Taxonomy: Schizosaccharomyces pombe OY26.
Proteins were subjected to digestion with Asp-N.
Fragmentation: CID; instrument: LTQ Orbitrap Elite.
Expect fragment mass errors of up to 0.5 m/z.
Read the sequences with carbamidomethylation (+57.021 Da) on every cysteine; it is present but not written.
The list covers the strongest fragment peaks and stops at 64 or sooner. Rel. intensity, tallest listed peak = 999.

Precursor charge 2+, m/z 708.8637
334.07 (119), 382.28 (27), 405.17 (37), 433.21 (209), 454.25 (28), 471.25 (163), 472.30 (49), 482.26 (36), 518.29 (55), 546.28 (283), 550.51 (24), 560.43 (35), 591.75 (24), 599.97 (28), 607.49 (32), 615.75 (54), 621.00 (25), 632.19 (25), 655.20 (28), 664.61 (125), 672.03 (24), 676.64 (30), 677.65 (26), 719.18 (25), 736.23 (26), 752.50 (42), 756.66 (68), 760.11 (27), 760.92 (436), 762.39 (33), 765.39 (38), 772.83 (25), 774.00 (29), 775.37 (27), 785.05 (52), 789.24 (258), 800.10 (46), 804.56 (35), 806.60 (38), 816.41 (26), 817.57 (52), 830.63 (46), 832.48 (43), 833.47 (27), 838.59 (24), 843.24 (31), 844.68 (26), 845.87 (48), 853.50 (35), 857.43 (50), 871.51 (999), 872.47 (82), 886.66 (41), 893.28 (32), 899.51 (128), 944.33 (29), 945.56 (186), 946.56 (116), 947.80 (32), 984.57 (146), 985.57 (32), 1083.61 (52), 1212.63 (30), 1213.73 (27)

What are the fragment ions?
b3 at 334.07; a4 at 405.17; b4 at 433.21; a5 at 518.29; b5 at 546.28; y5 at 560.43; y8-H2O at 853.50; b8 at 857.43; y8 at 871.51; y8 isotope at 872.47; y9 at 984.57; y9 isotope at 985.57; y10 at 1083.61; y11-H2O at 1212.63; y11-H2O isotope at 1213.73

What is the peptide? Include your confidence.
DAM(ox)VIPTLYGALH (high)

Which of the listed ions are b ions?
b3, b4, b5 and b8.

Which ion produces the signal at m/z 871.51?
For m/z 871.51, the assignment is y8: the last 8 residues (PTLYGALH), charge 1+.

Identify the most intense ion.
You are looking at y8 at m/z 871.51, which corresponds to the last 8 residues (PTLYGALH), charge 1+.

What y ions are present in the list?
y5, y8, y9 and y10.